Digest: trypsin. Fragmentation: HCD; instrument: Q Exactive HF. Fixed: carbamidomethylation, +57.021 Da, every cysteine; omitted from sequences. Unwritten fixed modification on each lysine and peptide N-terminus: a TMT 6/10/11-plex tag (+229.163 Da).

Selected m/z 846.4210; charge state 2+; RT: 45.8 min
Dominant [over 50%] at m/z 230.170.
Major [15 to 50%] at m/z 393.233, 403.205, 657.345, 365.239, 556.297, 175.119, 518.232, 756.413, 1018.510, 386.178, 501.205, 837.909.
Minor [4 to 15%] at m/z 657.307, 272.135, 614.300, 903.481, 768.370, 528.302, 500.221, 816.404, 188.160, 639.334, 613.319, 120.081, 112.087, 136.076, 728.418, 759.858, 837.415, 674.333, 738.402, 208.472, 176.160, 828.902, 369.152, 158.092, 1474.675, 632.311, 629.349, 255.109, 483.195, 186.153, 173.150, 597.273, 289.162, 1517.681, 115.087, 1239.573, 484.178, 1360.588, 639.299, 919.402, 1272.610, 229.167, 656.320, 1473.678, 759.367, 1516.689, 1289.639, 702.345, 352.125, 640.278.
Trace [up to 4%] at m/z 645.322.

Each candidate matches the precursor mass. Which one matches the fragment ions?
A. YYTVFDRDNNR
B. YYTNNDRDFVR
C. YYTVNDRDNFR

Answer: A (YYTVFDRDNNR). The number of matched b and y ions is 15 for A, 5 for B and 6 for C.

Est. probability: 99%
Assigned peaks:
175.119,y1
289.162,y2
403.205,y3
518.232,y4
674.333,y5
393.233,b1
556.297,b2
657.345,b3
756.413,b4
903.481,b5
1018.510,b6
1289.639,b8
645.322,b8²⁺
702.345,b9²⁺
759.367,b10²⁺
158.092,y1-NH3
272.135,y2-NH3
386.178,y3-NH3
500.221,y4-H2O
501.205,y4-NH3
656.320,y5-H2O
657.307,y5-NH3
919.402,y7-NH3
639.334,b3-H2O
738.402,b4-H2O
1272.610,b8-NH3
365.239,a1
528.302,a2
629.349,a3
728.418,a4
837.415,precursor-H2O²⁺
837.909,precursor-NH3²⁺
112.087,imm R-NH3
120.081,imm F
136.076,imm Y
230.170,intact tag